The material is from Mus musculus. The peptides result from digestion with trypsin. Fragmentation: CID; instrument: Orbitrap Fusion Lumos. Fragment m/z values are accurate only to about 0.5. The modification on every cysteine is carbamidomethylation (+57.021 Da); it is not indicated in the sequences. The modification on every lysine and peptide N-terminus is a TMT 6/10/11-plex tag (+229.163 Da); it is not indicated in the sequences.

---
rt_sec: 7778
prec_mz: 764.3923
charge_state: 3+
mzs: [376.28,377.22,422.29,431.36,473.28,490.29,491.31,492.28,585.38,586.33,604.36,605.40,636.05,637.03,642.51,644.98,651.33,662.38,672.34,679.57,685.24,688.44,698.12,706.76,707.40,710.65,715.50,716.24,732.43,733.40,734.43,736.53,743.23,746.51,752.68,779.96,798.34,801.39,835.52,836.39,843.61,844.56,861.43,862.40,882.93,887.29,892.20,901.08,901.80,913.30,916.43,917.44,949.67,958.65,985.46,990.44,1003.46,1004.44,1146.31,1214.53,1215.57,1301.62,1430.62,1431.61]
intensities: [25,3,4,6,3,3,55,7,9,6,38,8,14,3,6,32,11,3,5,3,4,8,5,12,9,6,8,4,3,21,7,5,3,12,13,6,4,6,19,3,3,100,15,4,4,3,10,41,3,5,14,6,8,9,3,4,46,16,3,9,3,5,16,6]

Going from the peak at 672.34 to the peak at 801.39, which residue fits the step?
For a gap of 129.05, the match is glutamate (E), with residue mass 129.04.

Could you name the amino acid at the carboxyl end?
Lysine (K).

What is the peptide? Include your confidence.
LELSEDSPNSEQELDK
Confidence: 99%
Lower-ranked matches: none found

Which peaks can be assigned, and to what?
{"y1": 376.28, "y1 M+1": 377.22, "y5 2+": 431.36, "y2-H2O": 473.28, "y2": 491.31, "y2 M+1": 492.28, "b3": 585.38, "y3": 604.36, "y3 M+1": 605.40, "y9 2+": 644.98, "b10 2+": 651.33, "b4": 672.34, "y10 2+": 688.44, "b11-H2O 2+": 706.76, "y4": 733.40, "y4 M+1": 734.43, "b12 2+": 779.96, "b5": 801.39, "b13-H2O 2+": 835.52, "b13 2+": 844.56, "y5": 861.43, "y5 M+1": 862.40, "b14 2+": 901.08, "b6": 916.43, "b6 M+1": 917.44, "b15-H2O 2+": 949.67, "b15 2+": 958.65, "b7-H2O": 985.46, "y6": 990.44, "b7": 1003.46, "b7 M+1": 1004.44, "b9": 1214.53, "b9 M+1": 1215.57, "b10": 1301.62, "b11": 1430.62, "b11 M+1": 1431.61}

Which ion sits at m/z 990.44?
m/z 990.44, ion y6, the last 6 residues (EQELDK), charge 1+.

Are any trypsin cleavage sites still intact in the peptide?
Zero missed sites.

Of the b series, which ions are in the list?
b3, b4, b5, b6, b7, b9, b10, b11, b12, b13, b14 and b15.

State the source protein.
Sickle tail protein (Skt, A2AQ25), residues 1029 to 1044 (other genes whose proteins hold it: 1).